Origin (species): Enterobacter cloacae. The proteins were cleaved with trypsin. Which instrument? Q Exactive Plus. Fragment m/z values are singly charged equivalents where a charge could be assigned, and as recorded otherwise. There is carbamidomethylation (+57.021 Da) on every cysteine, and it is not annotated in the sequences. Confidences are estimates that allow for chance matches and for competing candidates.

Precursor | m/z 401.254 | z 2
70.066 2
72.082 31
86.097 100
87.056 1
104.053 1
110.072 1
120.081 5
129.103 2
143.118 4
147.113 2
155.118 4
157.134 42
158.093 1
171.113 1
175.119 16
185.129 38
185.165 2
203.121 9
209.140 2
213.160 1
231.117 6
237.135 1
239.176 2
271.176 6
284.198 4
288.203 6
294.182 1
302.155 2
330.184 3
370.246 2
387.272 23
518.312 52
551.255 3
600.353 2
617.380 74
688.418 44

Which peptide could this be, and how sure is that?
LAVMVLR, probability 0.99

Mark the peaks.
  72.08 imm. V
  86.10 imm. L/I
  104.05 imm. M
  143.12 AV-CO internal
  157.13 a2
  158.09 y1-NH3
  171.11 AV internal
  175.12 y1
  185.13 b2
  185.17 VL-CO internal
  203.12 VM-CO internal
  213.16 VL internal
  231.12 VM internal
  271.18 y2-NH3
  284.20 b3
  288.20 y2
  302.16 AVM internal
  330.18 VMV internal
  370.25 y3-NH3
  387.27 y3
  518.31 y4
  600.35 y5-NH3
  617.38 y5
  688.42 y6

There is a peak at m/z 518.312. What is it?
Ion: y4. m/z: 518.312. Corresponds to the last 4 residues (MVLR), charge 1+.

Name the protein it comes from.
Beta-galactosidase (lacZ, Q47077), residues 186 to 192 (other genes whose proteins hold it: 4).